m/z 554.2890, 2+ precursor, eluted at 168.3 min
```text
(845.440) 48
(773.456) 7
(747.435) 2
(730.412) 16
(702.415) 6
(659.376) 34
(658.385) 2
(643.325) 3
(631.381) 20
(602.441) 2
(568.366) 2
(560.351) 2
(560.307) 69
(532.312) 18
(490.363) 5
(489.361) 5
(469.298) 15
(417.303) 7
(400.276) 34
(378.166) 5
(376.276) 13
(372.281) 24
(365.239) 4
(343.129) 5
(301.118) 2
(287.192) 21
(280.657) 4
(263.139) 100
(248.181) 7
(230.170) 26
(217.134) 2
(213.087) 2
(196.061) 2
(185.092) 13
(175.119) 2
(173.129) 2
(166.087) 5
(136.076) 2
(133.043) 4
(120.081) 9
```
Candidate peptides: {"(tmt)-GIC(cam)VADPF": "99%"}
Formula: C47[13C]4H79N10[15N]O14S; Theoretical neutral mass: 1106.5633 Da; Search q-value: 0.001; Source protein: Complement C3 (C3, P01024); Protein positions: 814-821; Neutral mass: 1106.563 Da; Termini: one end was not made by the enzyme
Peak identities: 166.087 (y1 +F), 263.139 (y2 +P), 378.166 (y3 +D), 287.192 (b1 +(tmt)-G), 400.276 (b2 +I), 560.307 (b3 +C(cam)), 659.376 (b4 +V), 730.412 (b5 +A), 845.440 (b6 +D), 372.281 (a2), 532.312 (a3), 631.381 (a4), 702.415 (a5), 185.092 (int. DP-CO), 213.087 (int. DP), 120.081 (immonium F), 133.043 (immonium C(cam)), 230.170 (tag ion)

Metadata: The sample material stems from Homo sapiens. Recorded for this sample: material: lung tissue; clinical group: never-smoker lung adenocarcinoma without EGFR or ALK alteration; extract: tryptic peptides, high-pH reversed-phase fraction, global proteome; fraction: 14. Proteolysis was carried out with trypsin. For these measurements the instrument was Q Exactive and fragmentation was done by HCD.